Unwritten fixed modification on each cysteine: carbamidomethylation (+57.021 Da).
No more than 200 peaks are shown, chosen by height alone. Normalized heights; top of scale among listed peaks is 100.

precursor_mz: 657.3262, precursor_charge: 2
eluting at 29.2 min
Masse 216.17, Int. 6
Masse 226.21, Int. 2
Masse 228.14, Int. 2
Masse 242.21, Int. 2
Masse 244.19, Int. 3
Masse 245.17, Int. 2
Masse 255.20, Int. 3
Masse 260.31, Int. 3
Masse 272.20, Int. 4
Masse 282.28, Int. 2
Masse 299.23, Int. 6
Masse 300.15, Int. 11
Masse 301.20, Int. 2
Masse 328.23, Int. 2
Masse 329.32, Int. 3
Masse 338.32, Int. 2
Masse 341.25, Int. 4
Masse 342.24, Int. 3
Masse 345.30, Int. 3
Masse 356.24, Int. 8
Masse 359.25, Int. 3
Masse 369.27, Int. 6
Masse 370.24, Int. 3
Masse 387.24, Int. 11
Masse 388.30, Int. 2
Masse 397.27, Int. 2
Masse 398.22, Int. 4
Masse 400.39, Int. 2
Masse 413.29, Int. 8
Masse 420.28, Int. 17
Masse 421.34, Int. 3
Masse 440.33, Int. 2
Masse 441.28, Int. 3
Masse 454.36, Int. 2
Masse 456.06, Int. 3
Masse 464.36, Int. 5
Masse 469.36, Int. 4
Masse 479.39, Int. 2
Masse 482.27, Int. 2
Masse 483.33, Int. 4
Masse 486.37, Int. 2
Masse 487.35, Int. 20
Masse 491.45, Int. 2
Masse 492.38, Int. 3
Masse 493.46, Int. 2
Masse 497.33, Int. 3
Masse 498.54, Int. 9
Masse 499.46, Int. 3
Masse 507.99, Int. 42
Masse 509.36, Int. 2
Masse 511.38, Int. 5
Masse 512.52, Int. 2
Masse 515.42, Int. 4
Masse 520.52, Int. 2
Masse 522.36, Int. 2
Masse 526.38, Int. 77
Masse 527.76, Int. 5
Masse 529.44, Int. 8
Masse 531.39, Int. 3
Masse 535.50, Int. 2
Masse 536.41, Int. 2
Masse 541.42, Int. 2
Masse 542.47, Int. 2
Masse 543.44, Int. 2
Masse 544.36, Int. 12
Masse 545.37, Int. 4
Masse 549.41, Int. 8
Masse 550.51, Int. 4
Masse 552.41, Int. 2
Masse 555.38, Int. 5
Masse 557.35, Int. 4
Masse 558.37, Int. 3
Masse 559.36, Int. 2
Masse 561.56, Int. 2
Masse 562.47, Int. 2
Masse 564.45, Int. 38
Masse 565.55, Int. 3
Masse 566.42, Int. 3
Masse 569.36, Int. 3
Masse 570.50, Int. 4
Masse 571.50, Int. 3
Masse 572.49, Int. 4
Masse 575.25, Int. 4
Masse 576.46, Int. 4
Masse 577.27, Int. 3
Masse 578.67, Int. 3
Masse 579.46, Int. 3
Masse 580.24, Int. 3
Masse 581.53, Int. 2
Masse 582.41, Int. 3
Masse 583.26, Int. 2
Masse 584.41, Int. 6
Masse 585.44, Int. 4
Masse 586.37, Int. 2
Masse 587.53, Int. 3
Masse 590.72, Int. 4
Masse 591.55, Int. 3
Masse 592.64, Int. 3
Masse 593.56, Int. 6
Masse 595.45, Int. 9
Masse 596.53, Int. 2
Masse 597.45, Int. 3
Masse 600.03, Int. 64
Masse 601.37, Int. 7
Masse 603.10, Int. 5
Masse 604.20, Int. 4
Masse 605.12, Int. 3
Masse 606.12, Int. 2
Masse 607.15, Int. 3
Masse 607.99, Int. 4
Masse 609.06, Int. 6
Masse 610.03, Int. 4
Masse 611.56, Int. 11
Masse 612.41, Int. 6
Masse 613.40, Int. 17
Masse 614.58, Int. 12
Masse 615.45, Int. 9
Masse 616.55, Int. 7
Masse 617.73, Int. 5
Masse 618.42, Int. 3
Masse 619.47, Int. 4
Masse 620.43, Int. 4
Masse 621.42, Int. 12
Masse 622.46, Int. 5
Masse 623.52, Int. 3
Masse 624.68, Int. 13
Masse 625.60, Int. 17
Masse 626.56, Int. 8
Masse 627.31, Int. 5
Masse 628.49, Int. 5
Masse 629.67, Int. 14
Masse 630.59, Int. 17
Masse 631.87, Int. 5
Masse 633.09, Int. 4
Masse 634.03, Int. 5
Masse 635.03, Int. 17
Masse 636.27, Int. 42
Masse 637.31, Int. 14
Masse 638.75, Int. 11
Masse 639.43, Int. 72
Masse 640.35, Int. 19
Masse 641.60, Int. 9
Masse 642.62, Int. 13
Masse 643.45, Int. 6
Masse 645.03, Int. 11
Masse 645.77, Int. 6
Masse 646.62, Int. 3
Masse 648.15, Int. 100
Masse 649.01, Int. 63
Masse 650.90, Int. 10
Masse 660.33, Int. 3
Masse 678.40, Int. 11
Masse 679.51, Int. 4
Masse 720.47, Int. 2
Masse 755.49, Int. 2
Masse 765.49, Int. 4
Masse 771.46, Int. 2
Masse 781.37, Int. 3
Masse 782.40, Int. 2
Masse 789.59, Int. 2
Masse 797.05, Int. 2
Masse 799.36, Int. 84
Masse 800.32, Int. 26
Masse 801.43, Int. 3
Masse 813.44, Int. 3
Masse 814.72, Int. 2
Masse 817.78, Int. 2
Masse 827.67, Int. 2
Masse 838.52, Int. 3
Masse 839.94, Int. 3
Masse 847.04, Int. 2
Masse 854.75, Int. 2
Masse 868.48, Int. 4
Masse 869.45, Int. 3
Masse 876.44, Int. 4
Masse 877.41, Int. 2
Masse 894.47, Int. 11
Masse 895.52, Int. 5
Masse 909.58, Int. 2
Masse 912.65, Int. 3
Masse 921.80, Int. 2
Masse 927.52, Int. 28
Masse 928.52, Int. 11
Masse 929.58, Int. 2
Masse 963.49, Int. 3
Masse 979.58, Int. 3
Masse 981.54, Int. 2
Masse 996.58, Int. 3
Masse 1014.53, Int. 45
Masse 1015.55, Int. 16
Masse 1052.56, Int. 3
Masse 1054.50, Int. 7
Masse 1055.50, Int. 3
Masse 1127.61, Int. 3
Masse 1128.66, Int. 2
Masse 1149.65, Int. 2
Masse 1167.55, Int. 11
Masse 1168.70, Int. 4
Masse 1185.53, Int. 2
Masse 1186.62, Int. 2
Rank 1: DALSKYSECLK, high
PTMs: only the fixed ones; Formula: C56H92N14O20S; Mass error: +3.5 ppm; Matched intensity: 42%; Bonds covered: 10 of 10; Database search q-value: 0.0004; Measured neutral mass: 1312.638 Da
Peaks accounted for: 260.31 = y2, 420.28 = y3, 549.41 = y4, 636.27 = y5, 799.36 = y6, 927.52 = y7, 1014.53 = y8, 507.99 = y8++, 1127.61 = y9, 564.45 = y9++, 600.03 = y10++, 300.15 = b3, 387.24 = b4, 678.40 = b6, 765.49 = b7, 894.47 = b8, 1054.50 = b9, 1167.55 = b10, 781.37 = y6-H2O, 909.58 = y7-H2O, 282.28 = b3-H2O, 497.33 = b5-H2O, 660.33 = b6-H2O, 876.44 = b8-H2O, 272.20 = a3, 359.25 = a4, 487.35 = a5, 648.15 = precursor-H2O++, 388.30 = b4 13C, 421.34 = y3 13C, 550.51 = y4 13C, 637.31 = y5 13C, 679.51 = b6 13C, 800.32 = y6 13C, 895.52 = b8 13C, 928.52 = y7 13C, 1015.55 = y8 13C, 1055.50 = b9 13C, 1128.66 = y9 13C, 1168.70 = b10 13C

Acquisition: Recorded for this sample: run type: standard; material: synthetic tryptic peptide pool. Spectra were recorded on Orbitrap Fusion ETD using CID fragmentation. MS2 resolution: low (0.5 m/z tolerance). No biological sample was used; the peptides were synthesised.